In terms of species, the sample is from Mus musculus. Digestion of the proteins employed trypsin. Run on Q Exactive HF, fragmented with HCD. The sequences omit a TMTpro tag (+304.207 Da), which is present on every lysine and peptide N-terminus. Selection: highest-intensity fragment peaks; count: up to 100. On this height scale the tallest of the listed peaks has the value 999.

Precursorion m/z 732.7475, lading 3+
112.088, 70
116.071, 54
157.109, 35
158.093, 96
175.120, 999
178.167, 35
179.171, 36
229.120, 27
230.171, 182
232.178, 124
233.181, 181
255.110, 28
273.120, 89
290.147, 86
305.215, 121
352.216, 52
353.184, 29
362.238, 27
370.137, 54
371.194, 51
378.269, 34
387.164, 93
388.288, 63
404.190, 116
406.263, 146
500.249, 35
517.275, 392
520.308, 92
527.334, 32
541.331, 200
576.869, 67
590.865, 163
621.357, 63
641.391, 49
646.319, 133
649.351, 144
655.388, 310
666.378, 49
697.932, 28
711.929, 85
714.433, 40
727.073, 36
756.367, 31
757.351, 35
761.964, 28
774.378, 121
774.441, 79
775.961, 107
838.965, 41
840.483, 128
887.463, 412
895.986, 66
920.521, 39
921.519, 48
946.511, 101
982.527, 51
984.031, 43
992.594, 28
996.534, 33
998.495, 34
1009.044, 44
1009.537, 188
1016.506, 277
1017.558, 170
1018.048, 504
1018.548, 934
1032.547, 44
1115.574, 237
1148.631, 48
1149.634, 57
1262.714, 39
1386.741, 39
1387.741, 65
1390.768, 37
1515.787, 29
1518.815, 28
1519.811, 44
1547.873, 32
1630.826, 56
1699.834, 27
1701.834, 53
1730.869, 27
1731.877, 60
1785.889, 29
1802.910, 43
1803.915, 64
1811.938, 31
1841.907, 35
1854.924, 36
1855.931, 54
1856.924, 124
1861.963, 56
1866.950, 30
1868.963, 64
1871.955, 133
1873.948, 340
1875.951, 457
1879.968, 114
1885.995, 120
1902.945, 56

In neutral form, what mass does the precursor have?
2195.221 Da, i.e. (m/z − 1.00728) × 3.

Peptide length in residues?
13 residues in total.

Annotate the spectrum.
  175.12 y1 +R
  290.15 y2 +D
  404.19 y3 +N
  517.28 y4 +L
  646.32 y5 +E
  774.38 y6 +Q
  887.46 y7 +L
  1016.51 y8 +E
  1115.57 y9 +V
  1547.87 y10 +K
  774.44 y10²⁺
  838.97 y11²⁺ +E
  895.99 y12²⁺ +N
  406.26 b1 +T
  520.31 b2 +N
  649.35 b3 +E
  541.33 b4²⁺ +K
  590.87 b5²⁺ +V
  655.39 b6²⁺ +E
  711.93 b7²⁺ +L
  775.96 b8²⁺ +Q
  840.48 b9²⁺ +E
  157.11 y1-H2O
  158.09 y1-NH3
  273.12 y2-NH3
  387.16 y3-NH3
  500.25 y4-NH3
  756.37 y6-H2O
  757.35 y6-NH3
  998.50 y8-H2O
  378.27 a1
  621.36 a3
  727.07 prec-NH3³⁺
  229.12 internal VE
  353.18 internal ELQ-H2O
  371.19 internal ELQ
  112.09 R-NH3 immonium
  305.22 whole tag

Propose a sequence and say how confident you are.
TNEKVELQELNDR
Assignment confidence: almost certain